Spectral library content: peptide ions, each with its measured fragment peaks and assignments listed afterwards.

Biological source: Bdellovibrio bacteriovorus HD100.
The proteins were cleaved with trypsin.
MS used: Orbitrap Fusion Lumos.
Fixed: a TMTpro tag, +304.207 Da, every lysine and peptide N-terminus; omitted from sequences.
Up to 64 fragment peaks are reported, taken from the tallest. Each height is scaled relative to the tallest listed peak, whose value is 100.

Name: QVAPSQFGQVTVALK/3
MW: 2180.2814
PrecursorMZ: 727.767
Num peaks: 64
120.080 9 immonium F
201.123 4 int. VT
202.119 2
205.097 2 int. FG
222.123 3
226.813 3
226.829 4
230.170 3
232.176 3
285.155 3 int. GQV
295.139 9 int. PSQ-H2O
302.192 5
305.214 6 cleaved tag
311.171 3
313.150 10 int. PSQ
333.155 9 int. QFG
350.718 3
351.166 2
368.190 2
388.288 2
402.748 2
432.225 2 int. FGQV
433.272 16 b1
434.256 10
449.258 6
451.319 53 y1
460.217 3 int. PSQF
508.341 7
531.797 17
532.340 28 b2
534.264 5
547.341 9
560.311 4
564.402 38 y2
602.375 3
603.377 100 b3
609.390 10
635.439 45 y3
645.297 7 int. PSQFGQ
673.871 7
705.426 3
722.473 7
733.420 7
734.507 15 y4
769.450 3 b5-H2O
787.462 9 b5
827.402 2
835.555 22 y5
846.504 7
887.526 3 a6
897.505 4 b6-H2O
908.553 6
915.519 30 b6
934.621 5 y6
947.548 4
1021.634 4
1062.585 9 b7
1119.605 8 b8
1223.716 2
1247.671 5 b9
1277.738 2
1293.756 12
1295.747 21
1299.771 8
Match probability: 99%

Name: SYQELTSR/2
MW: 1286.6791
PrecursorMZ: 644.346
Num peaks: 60
175.119 11 y1
215.138 1
226.813 5
226.829 7
230.170 4
241.082 1
245.124 6 y2-NH3
258.108 3
262.150 3 y2
292.129 1
305.215 2 cleaved tag
342.187 4
346.171 5 y3-NH3
361.198 2
363.199 4 y3
364.252 1 a1
371.191 1 int. QEL
392.245 7 b1
406.708 3
421.171 3 int. YQE
459.256 2 y4-NH3
472.236 1 int. QELT
476.282 18 y4
504.769 2
513.773 5
527.309 1 a2
555.309 7 b2
572.333 2
605.323 4 y5
622.335 2
635.341 13 precursor-H2O++
635.832 2 precursor-NH3++
655.373 2 a3
683.366 12 b3
716.356 1 y6-NH3
733.384 3 y6
784.411 3 a4
809.404 1
812.409 26 b4
896.448 6 y7
897.496 1 a5
925.497 8 b5
982.526 1
983.474 5
1026.545 4 b6
1037.496 2
1040.506 2
1055.505 2
1056.515 3
1058.524 9
1082.524 2
1086.532 3
1088.544 4
1109.530 10
1114.558 8
1115.542 14
1126.549 56
1127.550 75
1130.559 90
1132.567 100
Match probability: 99%

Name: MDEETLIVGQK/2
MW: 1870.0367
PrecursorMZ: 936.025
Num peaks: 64
226.814 15
226.830 13
230.170 24
232.176 7
233.179 11
305.214 21 cleaved tag
388.286 10
408.259 9 a1
420.239 4
436.254 22 b1
451.319 48 y1
476.264 4
551.281 40 b2
562.352 3 y2-NH3
575.332 4
579.376 12 y2
619.371 4 y3-NH3
636.399 100 y3
652.330 5 a3
680.326 16 b3
735.467 59 y4
781.368 5 a4
809.365 25 b4
848.552 24 y5
866.389 4
892.403 8 b5-H2O
910.414 35 b5
927.521 15
962.640 8
995.502 10 a6
1005.488 15 b6-H2O
1006.491 18 b6-H2O M+1
1023.497 54 b6
1024.501 56 b6 M+1
1062.683 7 y7
1063.684 9 y7 M+1
1108.587 5 a7
1118.569 3 b7-H2O
1136.579 41 b7
1137.584 73
1192.738 5
1218.640 3
1235.650 28 b8
1236.651 45
1292.670 7 b9
1310.688 4
1320.767 5 y9
1321.769 10
1323.716 5
1327.223 5
1421.727 7
1435.795 4 y10
1436.798 8
1567.840 4
1639.856 4
1642.871 6
1692.901 3
1693.895 6
1697.897 4
1709.913 8
1710.912 42
1711.910 52
1714.920 43
1716.927 38
Match probability: 99%

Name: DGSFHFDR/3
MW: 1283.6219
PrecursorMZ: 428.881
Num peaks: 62
110.071 69 immonium H
223.155 6
225.042 4
226.819 38
226.834 3
230.170 8
251.150 5
285.134 3
287.640 11 y4++
290.145 4 y2
305.214 11 cleaved tag
322.222 5
323.224 47
324.987 4
341.017 22
359.028 100
377.241 4
382.242 4
388.287 4
396.590 6
434.605 9
437.213 18 y3
443.601 10
443.935 34
450.315 9
451.319 64
471.964 9
472.298 36
481.292 9
481.629 12
501.314 9
504.291 7
515.313 17
517.984 7
564.293 14 b3
564.403 24
574.272 11 y4
584.835 13
585.332 16
586.836 9
627.377 8
627.876 9
629.379 9
641.876 4
643.376 3
665.402 9
683.368 4 a4
696.406 4
698.912 4
701.468 2
711.361 6 b4
721.945 3
814.540 2
853.452 2
866.400 3
869.492 3
948.789 2
1015.541 3
1035.524 2
1092.623 2
1094.620 3
1155.983 2
Match probability: 85%